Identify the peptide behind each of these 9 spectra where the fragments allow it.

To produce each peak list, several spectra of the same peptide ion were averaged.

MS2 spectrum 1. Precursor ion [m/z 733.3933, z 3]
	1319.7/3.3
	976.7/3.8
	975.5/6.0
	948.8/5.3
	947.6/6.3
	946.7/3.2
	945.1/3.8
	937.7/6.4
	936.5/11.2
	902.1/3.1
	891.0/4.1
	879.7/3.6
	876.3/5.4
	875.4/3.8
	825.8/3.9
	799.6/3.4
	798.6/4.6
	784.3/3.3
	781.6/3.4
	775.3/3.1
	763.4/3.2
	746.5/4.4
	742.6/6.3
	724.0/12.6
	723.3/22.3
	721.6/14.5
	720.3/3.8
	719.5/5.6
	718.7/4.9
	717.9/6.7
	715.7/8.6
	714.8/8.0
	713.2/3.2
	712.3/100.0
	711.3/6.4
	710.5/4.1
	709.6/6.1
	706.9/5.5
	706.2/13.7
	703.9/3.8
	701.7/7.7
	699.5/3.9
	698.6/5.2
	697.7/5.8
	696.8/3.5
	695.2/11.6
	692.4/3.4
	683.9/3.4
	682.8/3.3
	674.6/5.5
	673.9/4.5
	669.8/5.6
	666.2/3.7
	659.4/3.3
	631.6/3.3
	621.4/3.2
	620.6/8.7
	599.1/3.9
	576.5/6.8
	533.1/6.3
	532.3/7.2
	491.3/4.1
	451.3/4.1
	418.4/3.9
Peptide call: [iTRAQ8plex]-INVN[Deamidated]GGAM[Oxidation]AIGHPLGATGAR, probability 85%; alternatively [iTRAQ8plex]-IN[Deamidated]VNGGAM[Oxidation]AIGHPLGATGAR, probability 15%
The peaks do not settle the modification site.
Protein match: 3-ketoacyl-CoA thiolase 2, peroxisomal (PED1, Q56WD9)
Peaks accounted for (best match): 418.4: b1, 631.6: b3, 742.6: y8, 746.5: b4, 891.0: y19²⁺, 936.5: y10, 937.7: y10+i, 1319.7: b11

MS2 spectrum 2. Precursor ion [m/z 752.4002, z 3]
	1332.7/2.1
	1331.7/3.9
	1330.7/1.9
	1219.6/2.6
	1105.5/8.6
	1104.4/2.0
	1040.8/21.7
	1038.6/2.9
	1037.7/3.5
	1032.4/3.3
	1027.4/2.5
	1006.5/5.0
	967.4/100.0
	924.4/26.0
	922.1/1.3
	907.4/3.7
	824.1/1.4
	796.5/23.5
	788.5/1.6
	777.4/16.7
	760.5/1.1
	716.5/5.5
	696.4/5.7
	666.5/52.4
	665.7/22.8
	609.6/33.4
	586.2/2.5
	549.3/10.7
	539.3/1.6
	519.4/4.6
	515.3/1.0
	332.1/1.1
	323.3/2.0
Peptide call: [iTRAQ8plex]-DVNEQ[Deamidated]DVLLFIDNIFR, probability 45%; alternatively [iTRAQ8plex]-DVN[Deamidated]EQDVLLFIDNIFR, probability 45%
The peaks do not settle the modification site.
Protein match: ATP synthase subunit beta, chloroplastic (atpB, P19366)
Peaks accounted for (best match): 549.3: y4, 609.6: b8²⁺, 666.5: b9²⁺, 777.4: y6, 796.5: b11²⁺, 907.4: y7-NH3, 924.4: y7, 967.4: b14²⁺, 1006.5: b6, 1037.7: y8, 1040.8: b15²⁺, 1105.5: b7, 1331.7: b9, 1332.7: b9+i

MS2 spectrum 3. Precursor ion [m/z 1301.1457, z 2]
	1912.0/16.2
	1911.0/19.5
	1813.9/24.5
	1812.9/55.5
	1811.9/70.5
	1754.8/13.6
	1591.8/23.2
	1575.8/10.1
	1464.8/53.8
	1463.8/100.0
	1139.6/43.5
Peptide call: [iTRAQ8plex]-MPSAVGYQPTLSTEMGTLQ[Deamidated]ER, probability 50%; alternatively [iTRAQ8plex]-MPSAVGYQ[Deamidated]PTLSTEMGTLQER, probability 40%
The peaks do not settle the modification site.
Protein match: ATP synthase subunit beta, chloroplastic (atpB, P19366)
Peaks accounted for (best match): 1463.8: y13, 1464.8: y13+i, 1591.8: y14, 1754.8: y15, 1811.9: y16, 1812.9: y16+i, 1911.0: y17, 1912.0: y17+i

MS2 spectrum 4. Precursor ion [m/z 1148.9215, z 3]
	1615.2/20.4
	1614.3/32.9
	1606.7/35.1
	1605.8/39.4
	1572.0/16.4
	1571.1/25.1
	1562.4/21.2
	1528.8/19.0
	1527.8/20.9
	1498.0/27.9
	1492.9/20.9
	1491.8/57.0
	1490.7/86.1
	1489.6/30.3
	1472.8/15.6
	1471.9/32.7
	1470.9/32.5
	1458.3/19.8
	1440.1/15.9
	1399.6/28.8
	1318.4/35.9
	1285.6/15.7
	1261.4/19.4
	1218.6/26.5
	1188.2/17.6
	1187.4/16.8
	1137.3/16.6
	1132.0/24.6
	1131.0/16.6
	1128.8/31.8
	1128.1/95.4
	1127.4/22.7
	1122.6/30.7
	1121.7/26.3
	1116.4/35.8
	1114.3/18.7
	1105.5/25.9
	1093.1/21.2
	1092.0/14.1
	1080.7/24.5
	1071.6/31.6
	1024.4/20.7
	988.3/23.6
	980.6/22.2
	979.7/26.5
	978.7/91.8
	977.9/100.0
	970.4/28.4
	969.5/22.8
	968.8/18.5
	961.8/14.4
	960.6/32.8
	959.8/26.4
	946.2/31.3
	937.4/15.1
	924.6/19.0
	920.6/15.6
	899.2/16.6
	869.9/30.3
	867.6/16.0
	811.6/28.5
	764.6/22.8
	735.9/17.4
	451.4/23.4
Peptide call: [iTRAQ8plex]-HTGPGILSM[Oxidation]ANAGPNTN[Deamidated]GSQFFIC[Carbamidomethyl]TVK[iTRAQ8plex], probability 95%
Protein match: Peptidyl-prolyl cis-trans isomerase CYP20-3, chloroplastic (CYP20-3, P34791)
Peaks accounted for: 451.4: y1, 735.9: b12²⁺, 764.6: b13²⁺, 811.6: y4, 867.6: b6, 869.9: b15²⁺, 920.6: b16²⁺, 924.6: y5, 959.8: y14²⁺, 977.9: b17²⁺, 988.3: y15²⁺, 1071.6: y6, 1080.7: y17²⁺, 1114.3: b20²⁺, 1116.4: y18²⁺, 1187.4: b21²⁺, 1218.6: y7, 1261.4: b22²⁺, 1285.6: b10, 1399.6: b11, 1470.9: b12, 1471.9: b12+i, 1490.7: y10, 1491.8: y10+i, 1498.0: b26²⁺, 1527.8: b13, 1528.8: b13+i, 1605.8: y11, 1606.7: y11+i

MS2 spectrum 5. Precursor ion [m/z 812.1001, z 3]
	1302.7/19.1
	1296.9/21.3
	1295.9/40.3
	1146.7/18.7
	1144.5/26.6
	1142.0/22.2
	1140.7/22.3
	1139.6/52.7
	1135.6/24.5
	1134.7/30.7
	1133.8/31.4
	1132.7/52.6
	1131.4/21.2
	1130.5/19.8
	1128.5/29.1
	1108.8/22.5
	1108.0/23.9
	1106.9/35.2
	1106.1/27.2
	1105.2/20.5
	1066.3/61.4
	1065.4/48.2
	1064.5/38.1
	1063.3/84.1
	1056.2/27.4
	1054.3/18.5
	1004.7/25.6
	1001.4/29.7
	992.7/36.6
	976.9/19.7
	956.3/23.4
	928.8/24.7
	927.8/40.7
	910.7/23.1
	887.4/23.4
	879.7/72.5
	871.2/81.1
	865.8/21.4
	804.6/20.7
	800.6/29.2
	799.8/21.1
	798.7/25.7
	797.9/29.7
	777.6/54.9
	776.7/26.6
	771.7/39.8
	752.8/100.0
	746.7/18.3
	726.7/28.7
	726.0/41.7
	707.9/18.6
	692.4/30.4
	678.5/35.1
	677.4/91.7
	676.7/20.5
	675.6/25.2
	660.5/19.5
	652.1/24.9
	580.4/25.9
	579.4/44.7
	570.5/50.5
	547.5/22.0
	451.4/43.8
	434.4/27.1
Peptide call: [iTRAQ8plex]-EILHIQ[Deamidated]GGQ[Deamidated]C[Carbamidomethyl]GNQ[Deamidated]IGAK[iTRAQ8plex], probability 25%; alternatively [iTRAQ8plex]-EILHIQ[Deamidated]GGQ[Deamidated]C[Carbamidomethyl]GN[Deamidated]QIGAK[iTRAQ8plex], probability 20%; alternatively [iTRAQ8plex]-EILHIQGGQ[Deamidated]C[Carbamidomethyl]GN[Deamidated]Q[Deamidated]IGAK[iTRAQ8plex], probability 15%; alternatively [iTRAQ8plex]-ELQETVQYPVEHPEK[iTRAQ8plex], probability 10%; alternatively another sequence or form, probability 30%
Peaks accounted for (best match): 434.4: b1 or y1-NH3, 451.4: y1, 547.5: b2, 579.4: y3, 660.5: b3, 692.4: y4, 804.6: y5-NH3, 910.7: b5, 992.7: y7, 1001.4: y16²⁺

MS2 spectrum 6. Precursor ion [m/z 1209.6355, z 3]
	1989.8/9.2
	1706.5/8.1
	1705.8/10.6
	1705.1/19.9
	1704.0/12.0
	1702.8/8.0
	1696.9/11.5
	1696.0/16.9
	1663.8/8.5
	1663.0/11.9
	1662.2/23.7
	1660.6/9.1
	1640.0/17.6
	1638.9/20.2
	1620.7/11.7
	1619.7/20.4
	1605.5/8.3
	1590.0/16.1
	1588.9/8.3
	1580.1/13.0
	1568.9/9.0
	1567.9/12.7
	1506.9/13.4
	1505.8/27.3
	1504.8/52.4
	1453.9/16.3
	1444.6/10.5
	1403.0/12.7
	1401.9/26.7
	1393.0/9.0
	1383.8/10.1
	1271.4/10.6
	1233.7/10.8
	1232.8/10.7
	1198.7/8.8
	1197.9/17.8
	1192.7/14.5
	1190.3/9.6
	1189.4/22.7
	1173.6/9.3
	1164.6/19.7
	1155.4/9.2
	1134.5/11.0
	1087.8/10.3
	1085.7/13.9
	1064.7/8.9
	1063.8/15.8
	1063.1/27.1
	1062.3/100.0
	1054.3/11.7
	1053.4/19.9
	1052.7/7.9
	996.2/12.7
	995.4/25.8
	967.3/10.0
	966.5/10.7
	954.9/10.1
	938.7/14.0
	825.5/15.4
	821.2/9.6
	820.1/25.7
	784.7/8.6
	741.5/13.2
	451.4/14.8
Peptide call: [iTRAQ8plex]-LSHVGPGVLSMANAGPNTN[Deamidated]GSQFFIC[Carbamidomethyl]TIK[iTRAQ8plex], probability 90%
Protein match: Photosynthetic NDH subunit of lumenal location 5, chloroplastic (PNSL5, Q9ASS6)
Peaks accounted for: 451.4: y1, 741.5: b4, 784.7: b13²⁺, 820.1: b14²⁺, 825.5: y4, 938.7: y5, 966.5: y14²⁺, 1062.3: b19²⁺, 1085.7: y6, 1087.8: y17²⁺, 1134.5: b21²⁺, 1232.8: y7, 1233.7: b10-H2O, 1401.9: b25²⁺, 1453.9: b12, 1504.8: y10, 1505.8: y10+i, 1567.9: b13, 1568.9: b13+i, 1588.9: b28²⁺, 1605.5: y28²⁺, 1638.9: b14, 1640.0: b14+i, 1696.0: b15, 1696.9: b15+i, 1702.8: y12-H2O

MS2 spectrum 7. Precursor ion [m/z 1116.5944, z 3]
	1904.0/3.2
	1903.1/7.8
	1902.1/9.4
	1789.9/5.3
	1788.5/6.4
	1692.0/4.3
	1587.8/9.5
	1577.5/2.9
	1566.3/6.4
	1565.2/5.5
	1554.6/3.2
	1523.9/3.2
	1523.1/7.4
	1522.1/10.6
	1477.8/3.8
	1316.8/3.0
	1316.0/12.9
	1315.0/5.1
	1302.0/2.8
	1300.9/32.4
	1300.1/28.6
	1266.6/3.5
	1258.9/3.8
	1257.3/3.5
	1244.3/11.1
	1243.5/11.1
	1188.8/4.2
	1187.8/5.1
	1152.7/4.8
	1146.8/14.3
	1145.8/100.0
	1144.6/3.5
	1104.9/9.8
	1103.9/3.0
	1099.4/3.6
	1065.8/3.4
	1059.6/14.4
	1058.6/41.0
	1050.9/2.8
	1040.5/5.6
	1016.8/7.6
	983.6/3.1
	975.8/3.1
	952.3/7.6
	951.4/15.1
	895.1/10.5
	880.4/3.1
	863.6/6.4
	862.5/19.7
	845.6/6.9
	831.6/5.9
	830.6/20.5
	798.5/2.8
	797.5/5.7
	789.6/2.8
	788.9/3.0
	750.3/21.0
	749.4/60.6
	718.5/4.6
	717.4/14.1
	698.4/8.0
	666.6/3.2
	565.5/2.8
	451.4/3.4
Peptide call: [iTRAQ8plex]-GLELIPSENFTSVSVMQ[Deamidated]AVGSVMTNK[iTRAQ8plex], probability 60%; alternatively [iTRAQ8plex]-GLELIPSEN[Deamidated]FTSVSVMQAVGSVMTNK[iTRAQ8plex], probability 30%
The peaks do not settle the modification site.
Protein match: Serine hydroxymethyltransferase 1, mitochondrial (SHM1, Q9SZJ5)
Peaks accounted for (best match): 451.4: y1, 565.5: y2, 666.6: y3, 717.4: b4, 718.5: b4+i, 797.5: y4, 798.5: y4+i, 830.6: b5, 831.6: b5+i, 983.6: y6, 1040.5: y7, 1104.9: b18²⁺, 1145.8: b19-H2O²⁺, 1316.0: y22²⁺, 1477.8: a11, 1692.0: b13

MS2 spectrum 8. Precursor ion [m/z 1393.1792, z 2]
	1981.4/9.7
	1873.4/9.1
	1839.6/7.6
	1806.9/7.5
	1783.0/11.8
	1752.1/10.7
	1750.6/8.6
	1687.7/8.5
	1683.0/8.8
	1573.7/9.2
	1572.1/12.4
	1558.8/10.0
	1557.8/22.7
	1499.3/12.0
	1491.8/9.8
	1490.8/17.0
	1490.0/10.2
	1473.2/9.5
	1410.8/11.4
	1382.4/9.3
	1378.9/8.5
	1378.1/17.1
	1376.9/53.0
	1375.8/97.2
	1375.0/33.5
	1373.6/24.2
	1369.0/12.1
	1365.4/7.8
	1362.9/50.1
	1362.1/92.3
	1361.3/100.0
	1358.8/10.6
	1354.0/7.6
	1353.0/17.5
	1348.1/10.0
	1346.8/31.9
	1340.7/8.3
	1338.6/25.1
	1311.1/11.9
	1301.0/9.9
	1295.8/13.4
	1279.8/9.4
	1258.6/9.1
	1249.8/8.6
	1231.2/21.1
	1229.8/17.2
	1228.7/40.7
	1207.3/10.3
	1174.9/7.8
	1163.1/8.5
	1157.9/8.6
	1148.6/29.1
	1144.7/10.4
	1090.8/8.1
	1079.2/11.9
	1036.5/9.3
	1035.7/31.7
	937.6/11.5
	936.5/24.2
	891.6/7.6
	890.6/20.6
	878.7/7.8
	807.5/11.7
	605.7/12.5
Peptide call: [iTRAQ8plex]-GNEMAEVLM[Oxidation]DFPQLTMTLPDGR, probability 90%
Protein match: V-type proton ATPase catalytic subunit A (VHA-A, O23654)
Peaks accounted for: 807.5: b5, 890.6: y8, 891.6: y8+i, 936.5: b6, 937.6: b6+i, 1035.7: b7, 1036.5: b7+i, 1148.6: b8, 1228.7: y11, 1229.8: y11+i, 1295.8: b9, 1358.8: y12-NH3, 1375.8: y12, 1376.9: y12+i, 1410.8: b10, 1490.8: y13, 1491.8: y13+i, 1557.8: b11, 1558.8: b11+i, 1783.0: b13

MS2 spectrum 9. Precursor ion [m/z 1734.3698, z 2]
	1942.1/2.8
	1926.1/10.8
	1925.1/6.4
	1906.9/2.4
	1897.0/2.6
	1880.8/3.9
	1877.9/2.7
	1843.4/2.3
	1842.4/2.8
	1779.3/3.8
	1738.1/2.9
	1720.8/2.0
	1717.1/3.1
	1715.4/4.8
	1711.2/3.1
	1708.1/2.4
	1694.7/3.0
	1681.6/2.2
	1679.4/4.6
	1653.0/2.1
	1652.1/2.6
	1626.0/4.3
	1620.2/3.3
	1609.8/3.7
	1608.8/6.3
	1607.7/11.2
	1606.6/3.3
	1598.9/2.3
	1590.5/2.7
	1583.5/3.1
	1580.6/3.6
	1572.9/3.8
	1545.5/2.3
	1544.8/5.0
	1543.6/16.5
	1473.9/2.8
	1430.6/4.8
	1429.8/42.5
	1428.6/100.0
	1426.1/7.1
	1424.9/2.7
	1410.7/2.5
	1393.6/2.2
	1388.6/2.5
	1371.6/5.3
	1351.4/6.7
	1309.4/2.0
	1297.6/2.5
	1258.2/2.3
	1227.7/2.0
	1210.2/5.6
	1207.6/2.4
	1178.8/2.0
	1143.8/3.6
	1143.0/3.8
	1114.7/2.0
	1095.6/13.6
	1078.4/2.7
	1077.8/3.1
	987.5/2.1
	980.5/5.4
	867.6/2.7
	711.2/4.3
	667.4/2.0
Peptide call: [iTRAQ8plex]-TFNEALDTTQTVIWN[Deamidated]GPMGVFEMEK[iTRAQ8plex], probability 99%
Protein match: Phosphoglycerate kinase 1, chloroplastic (PGK1, Q9LD57)
Peaks accounted for: 667.4: b3, 711.2: y3, 867.6: b5, 980.5: b6, 987.5: y5, 1078.4: b7-NH3, 1095.6: b7, 1297.6: b9, 1371.6: y9, 1410.7: y10-H2O, 1428.6: y10, 1429.8: y10+i, 1543.6: y11, 1544.8: y11+i, 1607.7: b12-H2O, 1626.0: b12, 1720.8: b13-H2O, 1906.9: b14-H2O, 1942.1: y14

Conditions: Sample origin: Arabidopsis thaliana. Fragmentation mode: CID. Low-resolution MS/MS; allow 0.5 m/z on fragment masses.